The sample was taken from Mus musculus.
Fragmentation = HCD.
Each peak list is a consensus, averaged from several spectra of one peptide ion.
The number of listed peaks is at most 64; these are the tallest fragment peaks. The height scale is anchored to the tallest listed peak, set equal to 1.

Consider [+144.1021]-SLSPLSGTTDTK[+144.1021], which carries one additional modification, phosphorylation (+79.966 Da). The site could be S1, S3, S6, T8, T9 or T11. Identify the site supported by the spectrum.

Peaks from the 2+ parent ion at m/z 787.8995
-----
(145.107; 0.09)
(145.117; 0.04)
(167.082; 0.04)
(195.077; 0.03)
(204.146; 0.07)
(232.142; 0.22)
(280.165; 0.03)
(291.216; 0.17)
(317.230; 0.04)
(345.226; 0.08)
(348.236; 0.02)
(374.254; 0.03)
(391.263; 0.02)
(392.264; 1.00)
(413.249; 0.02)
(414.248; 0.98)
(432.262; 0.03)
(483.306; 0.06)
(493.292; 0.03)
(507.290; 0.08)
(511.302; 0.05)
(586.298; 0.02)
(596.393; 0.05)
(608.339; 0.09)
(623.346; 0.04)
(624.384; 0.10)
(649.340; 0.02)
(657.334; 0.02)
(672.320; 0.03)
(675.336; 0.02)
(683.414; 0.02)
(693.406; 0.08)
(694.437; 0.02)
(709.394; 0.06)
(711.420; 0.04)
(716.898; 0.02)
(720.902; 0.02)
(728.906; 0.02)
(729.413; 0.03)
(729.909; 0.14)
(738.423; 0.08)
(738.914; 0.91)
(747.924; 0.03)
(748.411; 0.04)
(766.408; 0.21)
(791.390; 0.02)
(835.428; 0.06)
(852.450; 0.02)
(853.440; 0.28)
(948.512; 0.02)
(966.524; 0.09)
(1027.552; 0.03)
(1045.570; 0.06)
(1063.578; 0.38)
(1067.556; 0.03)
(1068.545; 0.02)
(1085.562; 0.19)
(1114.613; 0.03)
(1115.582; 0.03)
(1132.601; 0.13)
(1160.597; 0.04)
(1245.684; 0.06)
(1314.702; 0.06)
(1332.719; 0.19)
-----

S3 is the modified position, so the peptide reads [+144.1021]-SLS[+79.9663]PLSGTTDTK[+144.1021]. The site that agrees with b1 at 232.142 and b2 at 345.226 is S3 and not S1. y7 at 853.440, y8 at 966.524 and y9 at 1063.578 can be explained by S3 but not by S6. The assignment to S3 agrees with y6 at 766.408, y7 at 853.440 and y9 at 1063.578, while the assignment to T8 does not.

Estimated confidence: 0.99
Ion assignments:
m/z 291.216: y1 +K[+144.1021]
m/z 392.264: y2 +T
m/z 507.290: y3 +D
m/z 608.339: y4 +T
m/z 766.408: y6 +GT
m/z 853.440: y7 +S
m/z 966.524: y8 +L
m/z 1063.578: y9 +P
m/z 232.142: b1 +[+144.1021]-S
m/z 345.226: b2 +L
m/z 374.254: y2-H2O
m/z 835.428: y7-H2O
m/z 948.512: y8-H2O
m/z 1045.570: y9-H2O
m/z 1132.601: y10-H3PO4
m/z 1245.684: y11-H3PO4
m/z 623.346: y11-H3PO4²⁺
m/z 414.248: b3-H3PO4
m/z 511.302: b4-H3PO4
m/z 624.384: b5-H3PO4
m/z 711.420: b6-H3PO4
m/z 791.390: b6-H2O
m/z 1085.562: b10-H3PO4
m/z 204.146: a1
m/z 317.230: a2
m/z 738.914: p-H3PO4²⁺
m/z 145.107: whole tag